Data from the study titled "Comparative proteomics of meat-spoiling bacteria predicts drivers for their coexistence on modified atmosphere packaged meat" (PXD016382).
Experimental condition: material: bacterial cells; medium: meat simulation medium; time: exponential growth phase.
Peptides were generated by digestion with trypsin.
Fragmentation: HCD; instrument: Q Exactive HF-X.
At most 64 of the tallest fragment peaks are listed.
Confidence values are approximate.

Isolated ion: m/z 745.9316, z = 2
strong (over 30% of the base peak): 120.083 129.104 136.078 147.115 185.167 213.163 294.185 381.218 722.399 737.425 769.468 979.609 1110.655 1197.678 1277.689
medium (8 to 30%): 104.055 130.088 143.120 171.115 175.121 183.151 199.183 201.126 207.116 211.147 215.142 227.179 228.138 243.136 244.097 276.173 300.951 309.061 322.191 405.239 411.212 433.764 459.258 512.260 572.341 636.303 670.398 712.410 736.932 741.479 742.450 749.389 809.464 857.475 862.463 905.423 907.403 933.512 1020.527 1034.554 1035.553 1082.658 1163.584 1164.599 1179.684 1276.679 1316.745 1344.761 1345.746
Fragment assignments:
147.115,y1 +K
294.185,y2 +F
381.218,y3 +S
512.260,y4 +M
722.399,y6 +PL
670.398,b6
769.468,b7 +V
433.764,b8 2+ +P
979.609,b9 +L
1110.655,b10 +M
1197.678,b11 +S
1344.761,b12 +F
129.104,y1-H2O
130.088,y1-NH3
276.173,y2-H2O
1316.745,y12-H2O
1082.658,a10
736.932,precursor-H2O 2+
737.425,precursor-NH3 2+
143.120,int(LG-CO)
171.115,int(LG)
183.151,int(PL-CO)
199.183,int(IL-CO)
201.126,int(TV)
211.147,int(PL)
227.179,int(IL)
104.055,imm(M)
120.083,imm(F)
Hits: {"RILGETVPLMSFK": "almost certain"}
Precursor error: +10.7 ppm | Matched intensity: 53% | Backbone bonds with an ion: 7 of 12 | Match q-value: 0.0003 | From protein: Septum site-determining protein MinD (minD, A0AAW9JUJ1) | Species: Carnobacterium maltaromaticum | Measured neutral mass: 1489.849 Da